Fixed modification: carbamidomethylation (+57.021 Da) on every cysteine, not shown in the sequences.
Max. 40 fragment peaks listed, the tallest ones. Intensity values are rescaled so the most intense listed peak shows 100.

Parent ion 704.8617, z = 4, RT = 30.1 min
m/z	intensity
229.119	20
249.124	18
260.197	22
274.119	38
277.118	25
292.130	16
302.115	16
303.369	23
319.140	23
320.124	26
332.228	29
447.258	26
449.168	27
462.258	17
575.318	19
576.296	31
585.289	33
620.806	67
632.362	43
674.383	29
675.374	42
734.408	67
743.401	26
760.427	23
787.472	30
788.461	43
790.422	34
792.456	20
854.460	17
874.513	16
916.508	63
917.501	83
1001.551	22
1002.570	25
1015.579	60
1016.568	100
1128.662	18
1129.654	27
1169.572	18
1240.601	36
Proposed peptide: S(+27.99)GFEPASLKEEVGEEAIVELVENGKK
Certainty: 20%
Competing matches: (+27.99)-SGFEPASLKEEVGEEAIVELVENGKK (10%)
Fragment ions under the best match: a3 at 292.130 | b3-H2O at 302.115 | b3 at 320.124 | y3 at 332.228 | b4 at 449.168 | y5 at 575.318 | y6 at 674.383 | y7 at 787.472 | y8 at 916.508 | y9 at 1015.579 | y10 at 1128.662

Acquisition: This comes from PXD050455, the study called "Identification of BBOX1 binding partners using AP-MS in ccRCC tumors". The specimen is from Homo sapiens. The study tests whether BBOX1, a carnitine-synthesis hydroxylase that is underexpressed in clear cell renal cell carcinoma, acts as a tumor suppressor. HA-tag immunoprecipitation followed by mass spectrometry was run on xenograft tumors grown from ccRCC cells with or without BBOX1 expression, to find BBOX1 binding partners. Experimental condition: material: cell-derived xenograft tumor; extract: HA-agarose immunoprecipitate, tryptic digest. Digestion protease: trypsin. Fragmentation by HCD; spectra measured on Q Exactive HF.